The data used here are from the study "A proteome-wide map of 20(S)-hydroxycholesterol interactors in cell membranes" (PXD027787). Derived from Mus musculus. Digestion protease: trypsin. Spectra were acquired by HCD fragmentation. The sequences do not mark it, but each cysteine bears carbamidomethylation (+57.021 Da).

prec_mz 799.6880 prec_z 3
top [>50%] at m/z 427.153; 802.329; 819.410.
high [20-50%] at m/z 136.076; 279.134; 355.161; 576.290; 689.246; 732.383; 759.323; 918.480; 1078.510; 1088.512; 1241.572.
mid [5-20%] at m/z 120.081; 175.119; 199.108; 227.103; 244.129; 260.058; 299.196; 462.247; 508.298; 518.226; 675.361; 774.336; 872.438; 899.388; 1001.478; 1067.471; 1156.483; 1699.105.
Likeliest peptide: [Carbamyl]-FGSHCGIPEQYCVSGVNTWR, 80%
Marked peaks:
ion	m/z
y7+	819.410
b7+	802.329
y8+	918.480
y9+	1078.510
int(PEQ)	355.161
Imm-Y	136.076
y6+	732.383
b6+	689.246
y10+	1241.572
y4+	576.290
a7+	774.336
b10+	1156.483
int(PE)	227.103
Imm-F	120.081
y1+	175.119
int(PE-CO)	199.108
int(VSG)	244.129
int(PEQY)	518.226
y3+	462.247
b8+	899.388
y5+	675.361